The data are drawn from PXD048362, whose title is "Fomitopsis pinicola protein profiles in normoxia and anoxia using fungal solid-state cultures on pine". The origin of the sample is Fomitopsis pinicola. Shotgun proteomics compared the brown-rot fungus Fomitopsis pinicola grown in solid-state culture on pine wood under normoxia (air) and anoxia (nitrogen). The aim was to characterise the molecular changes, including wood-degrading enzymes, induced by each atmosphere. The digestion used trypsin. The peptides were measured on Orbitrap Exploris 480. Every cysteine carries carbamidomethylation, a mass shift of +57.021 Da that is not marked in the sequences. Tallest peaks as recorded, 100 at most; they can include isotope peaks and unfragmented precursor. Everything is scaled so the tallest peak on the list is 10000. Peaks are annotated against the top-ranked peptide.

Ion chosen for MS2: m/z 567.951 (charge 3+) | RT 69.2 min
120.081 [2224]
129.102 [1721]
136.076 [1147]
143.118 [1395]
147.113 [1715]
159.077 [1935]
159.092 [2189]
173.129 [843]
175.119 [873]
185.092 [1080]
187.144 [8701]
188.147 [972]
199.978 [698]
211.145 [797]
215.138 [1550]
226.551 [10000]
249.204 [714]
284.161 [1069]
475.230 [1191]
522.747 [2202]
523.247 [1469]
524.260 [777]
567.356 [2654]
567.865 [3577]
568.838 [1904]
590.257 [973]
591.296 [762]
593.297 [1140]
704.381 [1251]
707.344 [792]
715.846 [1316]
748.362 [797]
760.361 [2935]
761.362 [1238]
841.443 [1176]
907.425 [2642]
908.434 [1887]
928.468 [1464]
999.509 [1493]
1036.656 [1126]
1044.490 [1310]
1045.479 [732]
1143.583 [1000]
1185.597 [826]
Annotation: 175.12 y1 +R; 475.23 y4 +NEG; 590.26 y5 +D; 760.36 y7 +GI; 907.43 y8 +F; 1044.49 y9 +H; 522.75 y9^2; 715.85 y12^2 +WTV; 159.08 b2 +TG; 999.51 b9; 524.26 int(WTVH); 120.08 Imm-F; 159.09 Imm-W; 523.25 y9^2 M+1; 761.36 y7 M+1; 908.43 y8 M+1
First choice: TGIWTVHFGIDNEGR
Match probability: 99%
Mods: none | Calculated monoisotopic mass: 1700.8271 Da | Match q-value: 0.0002 | Observed mass: 1700.831 Da | Residues whose order the peaks leave open: T1-G2, W4-V6, N12-G14
Another precursor seems to contribute: TLTTVWASHLSDELK/3 at m/z 567.63, with 147.11 y1; 215.14 b2; 591.30 y5; 704.38 y6; 841.44 y7; 1185.60 y10